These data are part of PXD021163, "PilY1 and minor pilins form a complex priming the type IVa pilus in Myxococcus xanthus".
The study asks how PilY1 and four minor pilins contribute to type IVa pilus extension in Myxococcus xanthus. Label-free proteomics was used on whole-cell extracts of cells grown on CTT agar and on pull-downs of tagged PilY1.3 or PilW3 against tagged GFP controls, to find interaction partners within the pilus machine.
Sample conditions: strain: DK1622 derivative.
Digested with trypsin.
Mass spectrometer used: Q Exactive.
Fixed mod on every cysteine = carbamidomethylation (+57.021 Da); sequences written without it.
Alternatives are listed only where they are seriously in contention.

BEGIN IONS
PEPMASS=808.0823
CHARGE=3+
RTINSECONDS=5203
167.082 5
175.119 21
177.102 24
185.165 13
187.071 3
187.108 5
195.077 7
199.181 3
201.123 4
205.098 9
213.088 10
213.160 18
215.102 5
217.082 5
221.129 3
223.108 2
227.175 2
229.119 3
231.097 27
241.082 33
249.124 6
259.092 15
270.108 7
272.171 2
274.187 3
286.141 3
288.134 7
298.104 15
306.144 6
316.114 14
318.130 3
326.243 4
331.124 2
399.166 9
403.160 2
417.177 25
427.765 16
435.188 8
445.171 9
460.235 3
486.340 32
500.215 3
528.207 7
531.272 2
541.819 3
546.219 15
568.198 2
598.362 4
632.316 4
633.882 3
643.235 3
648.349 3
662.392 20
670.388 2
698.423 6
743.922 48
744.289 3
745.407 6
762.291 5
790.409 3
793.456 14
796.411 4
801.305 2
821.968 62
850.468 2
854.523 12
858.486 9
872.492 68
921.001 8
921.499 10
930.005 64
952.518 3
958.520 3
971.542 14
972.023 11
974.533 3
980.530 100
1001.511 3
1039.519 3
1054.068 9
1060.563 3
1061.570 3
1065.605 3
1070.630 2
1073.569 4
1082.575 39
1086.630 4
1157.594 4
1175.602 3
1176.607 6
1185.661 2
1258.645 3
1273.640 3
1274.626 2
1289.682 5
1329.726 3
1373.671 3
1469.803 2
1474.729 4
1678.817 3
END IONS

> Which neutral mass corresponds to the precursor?
2421.225 Da, found by subtracting 1.00728 from the m/z and multiplying the difference by 3.

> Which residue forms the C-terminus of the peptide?
Arginine (R).

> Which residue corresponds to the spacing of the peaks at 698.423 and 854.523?
Taking the difference yields 156.100, in agreement with arginine (R), residue mass 156.101.

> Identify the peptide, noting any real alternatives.
EEGFTDTGVYGALLDRPDVLVR - 0.99

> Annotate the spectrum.
y1	175.12
internal GF-CO	177.10
internal VL-CO	185.17
internal EG	187.07
internal DV-CO	187.11
internal LL-CO	199.18
internal LD-CO	201.12
internal GF	205.10
internal PD	213.09
internal VL	213.16
internal DV	215.10
internal TD	217.08
internal FT-CO	221.13
internal LL	227.18
internal LD	229.12
a2	231.10
b2-H2O	241.08
internal FT	249.12
b2	259.09
y2	274.19
internal GFT-H2O	288.13
b3-H2O	298.10
internal GFT	306.14
b3	316.11
internal TDT	318.13
y7 2+	427.77
internal EGFT	435.19
b4-H2O	445.17
y4	486.34
y9 2+	541.82
b5-H2O	546.22
y10 2+	598.36
y11 2+	633.88
y12 2+	662.39
y6	698.42
y13 2+	743.92
b7-H2O	762.29
y14 2+	793.46
y15 2+	821.97
y7	854.52
y16 2+	872.49
y17-H2O 2+	921.00
y17-NH3 2+	921.50
y17 2+	930.01
y8-NH3	952.52
y18-NH3 2+	972.02
y18 2+	980.53
y19 2+	1054.07
y9-NH3	1065.61
y20-H2O 2+	1073.57
y20 2+	1082.58
y13-NH3	1469.80

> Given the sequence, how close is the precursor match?
Error +3.1 ppm vs. calculated m/z 808.0798.

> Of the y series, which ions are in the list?
y1, y2, y4, y6, y7, y9, y10, y11, y12, y13, y14, y15, y16, y17, y18, y19 and y20.